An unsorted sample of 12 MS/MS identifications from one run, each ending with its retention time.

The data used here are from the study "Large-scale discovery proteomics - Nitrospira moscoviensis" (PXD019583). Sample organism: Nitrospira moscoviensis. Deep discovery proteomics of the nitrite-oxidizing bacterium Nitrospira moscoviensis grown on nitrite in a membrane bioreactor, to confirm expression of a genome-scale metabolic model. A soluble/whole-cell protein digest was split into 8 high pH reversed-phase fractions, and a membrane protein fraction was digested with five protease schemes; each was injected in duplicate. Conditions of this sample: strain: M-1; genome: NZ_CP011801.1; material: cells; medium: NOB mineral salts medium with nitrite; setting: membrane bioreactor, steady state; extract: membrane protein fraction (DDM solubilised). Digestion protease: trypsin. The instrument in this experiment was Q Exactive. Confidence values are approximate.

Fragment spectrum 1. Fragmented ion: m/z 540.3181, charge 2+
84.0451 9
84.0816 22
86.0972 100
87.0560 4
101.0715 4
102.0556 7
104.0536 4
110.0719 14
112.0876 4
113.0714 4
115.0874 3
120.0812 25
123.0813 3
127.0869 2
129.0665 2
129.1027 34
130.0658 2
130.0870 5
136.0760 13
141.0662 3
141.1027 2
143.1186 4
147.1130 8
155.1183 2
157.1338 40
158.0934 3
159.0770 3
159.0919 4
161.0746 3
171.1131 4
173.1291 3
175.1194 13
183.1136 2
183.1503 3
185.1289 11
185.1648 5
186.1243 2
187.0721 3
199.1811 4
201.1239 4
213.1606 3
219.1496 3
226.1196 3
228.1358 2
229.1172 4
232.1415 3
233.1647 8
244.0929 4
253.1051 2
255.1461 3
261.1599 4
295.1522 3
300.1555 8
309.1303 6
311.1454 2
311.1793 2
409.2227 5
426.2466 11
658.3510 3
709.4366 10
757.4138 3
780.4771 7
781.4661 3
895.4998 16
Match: AIDAGILPGPR
Match probability: 99%
Fragment matches: 86.0972 (immonium L/I), 101.0715 (int. AG-28), 112.0876 (immonium R-17), 129.0665 (int. AG), 143.1186 (int. GI-28), 157.1338 (a2), 158.0934 (y1-17), 159.0770 (int. DA-28), 171.1131 (int. GI), 175.1194 (y1), 185.1289 (b2), 187.0721 (int. DA), 201.1239 (int. ID-28), 229.1172 (int. ID), 244.0929 (int. DAG), 255.1461 (y2-17), 300.1555 (b3), 409.2227 (y4-17), 426.2466 (y4), 709.4366 (y7), 780.4771 (y8), 895.4998 (y9)
Eluted at 22.3 min

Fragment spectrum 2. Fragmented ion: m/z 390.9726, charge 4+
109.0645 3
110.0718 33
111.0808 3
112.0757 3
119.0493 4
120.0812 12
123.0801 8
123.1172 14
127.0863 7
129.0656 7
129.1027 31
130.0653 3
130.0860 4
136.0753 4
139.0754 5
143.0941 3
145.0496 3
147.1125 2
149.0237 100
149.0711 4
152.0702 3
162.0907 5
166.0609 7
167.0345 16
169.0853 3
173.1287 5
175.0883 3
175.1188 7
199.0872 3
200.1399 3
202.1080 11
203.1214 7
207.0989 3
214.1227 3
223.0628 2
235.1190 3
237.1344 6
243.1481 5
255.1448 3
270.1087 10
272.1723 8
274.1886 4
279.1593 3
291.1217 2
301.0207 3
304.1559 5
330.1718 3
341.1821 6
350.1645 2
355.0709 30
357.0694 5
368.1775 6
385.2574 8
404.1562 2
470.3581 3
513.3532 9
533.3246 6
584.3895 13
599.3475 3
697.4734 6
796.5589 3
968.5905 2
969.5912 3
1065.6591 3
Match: GAMVHPGDVLAKIPR
Match probability: 99%
Fragment matches: 110.0718 (immonium H), 129.0656 (b2), 175.1188 (y1), 255.1448 (y2-17), 270.1087 (int. PGD), 272.1723 (y2), 368.1775 (int. MVH), 385.2574 (y3), 513.3532 (y4), 533.3246 (y10(2+)), 584.3895 (y5), 697.4734 (y6), 968.5905 (y9)
Eluted at 22.8 min

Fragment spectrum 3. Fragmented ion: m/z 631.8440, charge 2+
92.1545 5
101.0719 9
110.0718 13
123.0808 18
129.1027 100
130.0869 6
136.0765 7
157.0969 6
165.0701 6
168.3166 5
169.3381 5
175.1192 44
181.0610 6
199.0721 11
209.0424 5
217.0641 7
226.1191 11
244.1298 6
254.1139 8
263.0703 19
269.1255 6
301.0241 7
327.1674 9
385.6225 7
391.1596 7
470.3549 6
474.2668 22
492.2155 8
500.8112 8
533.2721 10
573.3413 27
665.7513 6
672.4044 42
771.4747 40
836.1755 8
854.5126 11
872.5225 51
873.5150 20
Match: M(+15.99)DKTVVVAVER
Match probability: 99%
Fragment matches: 175.1192 (y1), 199.0721 (b2-64), 244.1298 (int. DK), 263.0703 (b2), 327.1674 (b3-64), 474.2668 (y4), 492.2155 (b4), 500.8112 (y9(2+)), 573.3413 (y5), 672.4044 (y6), 771.4747 (y7), 854.5126 (y8-18), 872.5225 (y8)
Eluted at 11.5 min

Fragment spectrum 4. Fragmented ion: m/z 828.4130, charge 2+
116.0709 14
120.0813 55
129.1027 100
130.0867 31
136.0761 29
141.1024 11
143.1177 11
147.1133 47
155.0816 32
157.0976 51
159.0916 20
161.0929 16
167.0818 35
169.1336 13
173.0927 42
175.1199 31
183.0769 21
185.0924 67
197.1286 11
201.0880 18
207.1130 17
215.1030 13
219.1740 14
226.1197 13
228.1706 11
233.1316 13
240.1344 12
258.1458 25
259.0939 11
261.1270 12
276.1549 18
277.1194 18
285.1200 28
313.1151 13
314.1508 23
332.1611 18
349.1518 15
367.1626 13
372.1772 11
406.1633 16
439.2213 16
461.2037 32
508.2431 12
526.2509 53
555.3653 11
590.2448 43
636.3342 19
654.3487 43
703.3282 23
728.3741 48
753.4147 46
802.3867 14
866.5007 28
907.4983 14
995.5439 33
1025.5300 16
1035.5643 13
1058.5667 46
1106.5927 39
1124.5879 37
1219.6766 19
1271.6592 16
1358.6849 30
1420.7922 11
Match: EAPSFEEIVKSYEK
Match probability: 99%
Fragment matches: 120.0813 (immonium F), 129.1027 (y1-18), 130.0867 (y1-17), 136.0761 (immonium Y), 147.1133 (y1), 157.0976 (int. PS-28), 167.0818 (int. PS-18), 173.0927 (a2), 183.0769 (b2-18), 185.0924 (int. PS), 201.0880 (b2), 228.1706 (int. VK), 258.1458 (y2-18), 259.0939 (int. EE), 276.1549 (y2), 277.1194 (int. FE), 314.1508 (int. PSF-18), 332.1611 (int. PSF), 367.1626 (b4-18), 372.1772 (int. EEI), 406.1633 (int. FEE), 439.2213 (y3), 461.2037 (int. PSFE), 508.2431 (y4-18), 526.2509 (y4), 590.2448 (int. PSFEE), 636.3342 (y10(2+)), 654.3487 (y5), 703.3282 (int. PSFEEI), 728.3741 (y12(2+)), 753.4147 (y6), 866.5007 (y7), 995.5439 (y8), 1124.5879 (y9), 1271.6592 (y10), 1358.6849 (y11)
Eluted at 30.0 min

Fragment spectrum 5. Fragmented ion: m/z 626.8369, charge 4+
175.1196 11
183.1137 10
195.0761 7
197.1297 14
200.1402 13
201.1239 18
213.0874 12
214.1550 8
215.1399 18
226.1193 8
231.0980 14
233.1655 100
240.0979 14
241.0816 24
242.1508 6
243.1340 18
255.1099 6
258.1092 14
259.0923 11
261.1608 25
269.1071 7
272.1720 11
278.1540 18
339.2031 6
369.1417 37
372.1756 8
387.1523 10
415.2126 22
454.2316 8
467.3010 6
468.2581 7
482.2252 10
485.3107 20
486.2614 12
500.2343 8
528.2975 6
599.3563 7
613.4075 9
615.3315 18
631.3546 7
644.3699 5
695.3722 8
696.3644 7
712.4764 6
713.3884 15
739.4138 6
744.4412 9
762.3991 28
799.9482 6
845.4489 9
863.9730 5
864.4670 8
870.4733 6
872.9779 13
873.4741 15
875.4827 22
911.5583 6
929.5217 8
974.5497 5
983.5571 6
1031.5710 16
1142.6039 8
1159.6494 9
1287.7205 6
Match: FLEEQIEEAKKQGVLFSLHMK
Match probability: 99%
Fragment matches: 183.1137 (int. SL-18), 200.1402 (int. AK), 201.1239 (int. SL), 214.1550 (int. QI-28), 215.1399 (int. LE-28), 231.0980 (int. EE-28), 233.1655 (a2), 240.0979 (int. EQ-18), 241.0816 (int. EE-18), 242.1508 (int. QI), 243.1340 (int. LE), 258.1092 (int. EQ), 259.0923 (int. EE), 261.1608 (b2), 269.1071 (int. HM), 278.1540 (y2), 369.1417 (int. EEQ-18), 372.1756 (int. LEE), 387.1523 (int. EEQ), 415.2126 (y3), 500.2343 (int. LEEQ), 528.2975 (y4), 615.3315 (y5), 644.3699 (y11(2+)), 762.3991 (y6), 799.9482 (y14-17(2+)), 863.9730 (y15-18(2+)), 864.4670 (y15-17(2+)), 872.9779 (y15(2+)), 873.4741 (y15(2+) M+1), 875.4827 (y7), 929.5217 (y16(2+)), 974.5497 (y8), 1031.5710 (y9), 1142.6039 (y10-17), 1287.7205 (y11)
Eluted at 31.6 min

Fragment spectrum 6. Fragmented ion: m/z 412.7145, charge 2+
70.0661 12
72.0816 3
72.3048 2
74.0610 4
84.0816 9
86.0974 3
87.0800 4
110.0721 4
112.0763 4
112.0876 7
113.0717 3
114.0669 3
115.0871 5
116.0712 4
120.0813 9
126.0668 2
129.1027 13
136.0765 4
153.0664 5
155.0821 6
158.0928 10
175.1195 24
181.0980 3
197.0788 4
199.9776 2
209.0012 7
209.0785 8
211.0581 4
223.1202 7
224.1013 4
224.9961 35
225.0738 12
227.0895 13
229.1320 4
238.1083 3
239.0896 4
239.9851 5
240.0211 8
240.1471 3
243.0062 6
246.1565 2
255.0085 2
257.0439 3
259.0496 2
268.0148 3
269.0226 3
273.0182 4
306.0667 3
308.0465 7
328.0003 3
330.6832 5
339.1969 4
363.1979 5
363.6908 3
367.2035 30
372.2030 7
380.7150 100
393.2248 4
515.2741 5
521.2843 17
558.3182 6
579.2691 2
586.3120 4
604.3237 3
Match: M(+15.99)RGAFAR
Match probability: 99%
Fragment matches: 112.0876 (immonium R-17), 120.0813 (immonium F), 158.0928 (y1-17), 175.1195 (y1), 229.1320 (y2-17), 240.1471 (b2-64), 246.1565 (y2), 330.6832 (y6-17(2+)), 339.1969 (y6(2+)), 380.7150 (precursor-64(2+)), 393.2248 (y3), 515.2741 (b5-64), 521.2843 (y5), 579.2691 (b5), 586.3120 (b6-64)
Eluted at 3.7 min

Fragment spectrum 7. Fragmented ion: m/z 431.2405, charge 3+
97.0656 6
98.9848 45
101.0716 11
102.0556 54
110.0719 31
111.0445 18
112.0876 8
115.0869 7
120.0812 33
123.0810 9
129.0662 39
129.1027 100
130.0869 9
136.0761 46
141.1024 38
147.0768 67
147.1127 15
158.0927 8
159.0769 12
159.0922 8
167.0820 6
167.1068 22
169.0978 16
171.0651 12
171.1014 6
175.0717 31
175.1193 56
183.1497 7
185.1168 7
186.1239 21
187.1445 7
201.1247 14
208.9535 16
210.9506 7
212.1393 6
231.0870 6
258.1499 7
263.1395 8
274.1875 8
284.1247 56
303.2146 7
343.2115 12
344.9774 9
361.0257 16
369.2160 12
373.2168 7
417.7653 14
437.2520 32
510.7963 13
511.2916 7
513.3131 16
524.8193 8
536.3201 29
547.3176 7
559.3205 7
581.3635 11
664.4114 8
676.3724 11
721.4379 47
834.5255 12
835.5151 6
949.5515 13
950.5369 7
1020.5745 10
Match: SSPADIGKVYVR
Match probability: 99%
Fragment matches: 112.0876 (immonium R-17), 136.0761 (immonium Y), 147.0768 (a2), 158.0927 (y1-17), 175.0717 (b2), 175.1193 (y1), 274.1875 (y2), 284.1247 (int. PAD), 373.2168 (y10(3+)), 417.7653 (y7(2+)), 437.2520 (y3), 510.7963 (y9(2+)), 536.3201 (y4), 559.3205 (y10(2+)), 664.4114 (y5), 721.4379 (y6), 834.5255 (y7), 949.5515 (y8)
Eluted at 16.7 min

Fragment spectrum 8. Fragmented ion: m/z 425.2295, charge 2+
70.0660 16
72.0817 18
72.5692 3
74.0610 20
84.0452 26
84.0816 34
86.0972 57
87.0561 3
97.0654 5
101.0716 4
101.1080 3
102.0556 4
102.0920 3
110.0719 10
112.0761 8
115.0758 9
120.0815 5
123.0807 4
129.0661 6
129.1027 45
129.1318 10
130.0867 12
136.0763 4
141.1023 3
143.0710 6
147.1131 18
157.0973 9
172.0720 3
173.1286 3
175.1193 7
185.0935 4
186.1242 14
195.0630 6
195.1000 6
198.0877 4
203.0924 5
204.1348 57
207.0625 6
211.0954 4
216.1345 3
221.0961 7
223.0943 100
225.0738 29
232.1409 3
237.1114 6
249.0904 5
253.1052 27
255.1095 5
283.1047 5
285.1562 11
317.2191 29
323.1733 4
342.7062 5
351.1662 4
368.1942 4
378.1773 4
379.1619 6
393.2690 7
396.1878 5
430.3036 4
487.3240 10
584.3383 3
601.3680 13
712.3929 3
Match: M(+15.99)TNGLLGK
Match probability: 99%
Fragment matches: 74.0610 (immonium T), 84.0816 (immonium K-17), 86.0972 (immonium L/I), 87.0561 (immonium N), 101.1080 (immonium K), 129.1027 (y1-18), 130.0867 (y1-17), 147.1131 (y1), 185.0935 (b2-64), 186.1242 (y2-18), 204.1348 (y2), 221.0961 (a2), 249.0904 (b2), 285.1562 (int. NGL), 317.2191 (y3), 342.7062 (y7-18(2+)), 430.3036 (y4), 487.3240 (y5), 584.3383 (y6-17), 601.3680 (y6)
Eluted at 9.9 min

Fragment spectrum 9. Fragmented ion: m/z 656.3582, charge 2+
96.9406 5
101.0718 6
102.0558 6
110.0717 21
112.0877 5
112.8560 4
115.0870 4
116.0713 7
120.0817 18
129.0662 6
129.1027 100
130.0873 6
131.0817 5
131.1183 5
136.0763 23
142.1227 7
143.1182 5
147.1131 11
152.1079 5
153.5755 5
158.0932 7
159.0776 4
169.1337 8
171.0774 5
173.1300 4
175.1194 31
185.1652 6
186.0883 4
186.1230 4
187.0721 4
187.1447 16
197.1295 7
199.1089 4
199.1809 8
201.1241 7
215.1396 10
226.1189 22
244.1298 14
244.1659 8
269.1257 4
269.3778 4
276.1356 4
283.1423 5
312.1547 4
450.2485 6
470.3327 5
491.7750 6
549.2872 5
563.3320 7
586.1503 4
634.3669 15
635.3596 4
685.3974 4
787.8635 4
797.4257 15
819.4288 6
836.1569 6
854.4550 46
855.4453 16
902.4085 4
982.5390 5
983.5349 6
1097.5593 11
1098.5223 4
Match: LTDKGYALFQR
Match probability: 99%
Fragment matches: 101.0718 (immonium Q), 112.0877 (immonium R-17), 120.0817 (immonium F), 136.0763 (immonium Y), 158.0932 (y1-17), 175.1194 (y1), 187.1447 (a2), 197.1295 (b2-18), 215.1396 (b2), 312.1547 (b3-18), 450.2485 (y3), 491.7750 (y8(2+)), 549.2872 (y9(2+)), 563.3320 (y4), 634.3669 (y5), 797.4257 (y6), 854.4550 (y7), 982.5390 (y8), 983.5349 (y8 M+1), 1097.5593 (y9)
Eluted at 19.5 min

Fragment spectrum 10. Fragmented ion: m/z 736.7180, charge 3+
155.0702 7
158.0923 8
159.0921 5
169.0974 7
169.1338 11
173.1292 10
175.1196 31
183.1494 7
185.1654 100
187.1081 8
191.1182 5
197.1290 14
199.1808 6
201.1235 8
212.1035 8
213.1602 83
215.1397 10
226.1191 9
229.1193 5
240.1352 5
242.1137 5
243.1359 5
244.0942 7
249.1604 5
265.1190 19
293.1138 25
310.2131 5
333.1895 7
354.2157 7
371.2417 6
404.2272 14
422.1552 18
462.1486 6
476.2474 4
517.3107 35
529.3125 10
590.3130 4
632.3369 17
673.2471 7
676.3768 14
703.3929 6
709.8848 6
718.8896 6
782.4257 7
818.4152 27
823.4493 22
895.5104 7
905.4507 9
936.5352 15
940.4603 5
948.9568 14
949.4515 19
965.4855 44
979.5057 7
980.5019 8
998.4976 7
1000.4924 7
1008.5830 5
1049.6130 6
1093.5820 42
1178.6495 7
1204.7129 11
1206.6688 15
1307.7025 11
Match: VLVSGSDDQTIKFWDLATGR
Match probability: 99%
Fragment matches: 158.0923 (y1-17), 159.0921 (immonium W), 169.0974 (int. VS-18), 175.1196 (y1), 185.1654 (a2), 187.1081 (int. VS), 197.1290 (int. TI-18), 201.1235 (int. DL-28), 213.1602 (b2), 215.1397 (int. TI), 229.1193 (int. DL), 244.0942 (int. DQ), 333.1895 (y3), 404.2272 (y4), 517.3107 (y5), 632.3369 (y6), 709.8848 (y12-17(2+)), 818.4152 (y7), 905.4507 (y16(2+)), 948.9568 (y17(2+)), 949.4515 (y17(2+) M+1), 965.4855 (y8), 980.5019 (b18-17(2+)), 998.4976 (y18(2+)), 1093.5820 (y9), 1206.6688 (y10), 1307.7025 (y11)
Eluted at 34.5 min

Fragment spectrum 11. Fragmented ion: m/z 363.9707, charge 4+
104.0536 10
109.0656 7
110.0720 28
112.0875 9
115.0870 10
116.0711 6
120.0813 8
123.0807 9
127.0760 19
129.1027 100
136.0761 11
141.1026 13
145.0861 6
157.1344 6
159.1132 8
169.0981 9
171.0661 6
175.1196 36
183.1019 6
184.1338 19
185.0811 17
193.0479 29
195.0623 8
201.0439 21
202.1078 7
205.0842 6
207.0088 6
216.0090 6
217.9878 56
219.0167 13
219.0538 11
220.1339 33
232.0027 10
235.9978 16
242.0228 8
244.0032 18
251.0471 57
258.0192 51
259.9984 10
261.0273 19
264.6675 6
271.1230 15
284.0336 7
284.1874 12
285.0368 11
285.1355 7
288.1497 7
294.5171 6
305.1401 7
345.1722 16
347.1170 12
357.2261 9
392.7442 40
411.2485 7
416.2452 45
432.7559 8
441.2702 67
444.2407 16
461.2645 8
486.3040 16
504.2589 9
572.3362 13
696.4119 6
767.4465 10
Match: MRGVKPAARPLTR
Match probability: 99%
Fragment matches: 104.0536 (immonium M), 112.0875 (immonium R-17), 175.1196 (y1), 271.1230 (b2-17), 288.1497 (b2), 294.5171 (y8(3+)), 345.1722 (b3), 357.2261 (y6(2+)), 392.7442 (y7(2+)), 416.2452 (a4), 432.7559 (y8-17(2+)), 441.2702 (y8(2+)), 444.2407 (b4), 486.3040 (y4), 572.3362 (b5), 696.4119 (y6-17)
Eluted at 9.1 min

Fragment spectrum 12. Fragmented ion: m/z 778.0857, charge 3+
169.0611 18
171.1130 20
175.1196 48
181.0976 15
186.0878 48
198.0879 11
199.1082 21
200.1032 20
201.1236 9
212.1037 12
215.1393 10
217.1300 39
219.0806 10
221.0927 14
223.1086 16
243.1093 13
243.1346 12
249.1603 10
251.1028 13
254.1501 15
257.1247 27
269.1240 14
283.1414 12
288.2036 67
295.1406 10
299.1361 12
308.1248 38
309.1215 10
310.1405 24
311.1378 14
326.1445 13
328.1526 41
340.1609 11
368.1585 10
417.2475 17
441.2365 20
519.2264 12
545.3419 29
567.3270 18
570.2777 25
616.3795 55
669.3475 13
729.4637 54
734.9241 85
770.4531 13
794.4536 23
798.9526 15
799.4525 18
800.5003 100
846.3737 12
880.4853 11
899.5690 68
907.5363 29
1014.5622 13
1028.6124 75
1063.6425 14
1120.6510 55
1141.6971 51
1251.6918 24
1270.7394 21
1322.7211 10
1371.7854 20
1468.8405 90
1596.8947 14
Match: AAGQGTSYGAPTELEVALAKEIR
Match probability: 90%
Fragment matches: 171.1130 (int. VA), 175.1196 (y1), 181.0976 (int. PT-18), 186.0878 (int. GQ), 199.1082 (int. PT), 200.1032 (b3), 215.1393 (int. EL-28), 221.0927 (int. YG), 223.1086 (int. SY-28), 243.1093 (int. GQG), 243.1346 (int. EL), 251.1028 (int. SY), 288.2036 (y2), 308.1248 (int. SYG), 310.1405 (int. PTE-18), 311.1378 (b4-17), 328.1526 (int. PTE), 368.1585 (b5-17), 417.2475 (y3), 441.2365 (int. PTEL), 545.3419 (y4), 570.2777 (int. PTELE), 616.3795 (y5), 669.3475 (int. PTELEV), 729.4637 (y6), 734.9241 (y13(2+)), 798.9526 (y15(2+)), 799.4525 (y15(2+) M+1), 800.5003 (y7), 846.3737 (b10-18), 880.4853 (y16(2+)), 899.5690 (y8), 1028.6124 (y9), 1141.6971 (y10), 1270.7394 (y11), 1371.7854 (y12), 1468.8405 (y13), 1596.8947 (y15)
Likely interfering peptide: GAQSMLYGSDAMGGVINIYTKR (3+, m/z 778.05): 257.1247 (b3), 567.3270 (y4), 794.4536 (y6), 907.5363 (y7), 1120.6510 (y10), 1251.6918 (y11), 1322.7211 (y12)
Eluted at 31.9 min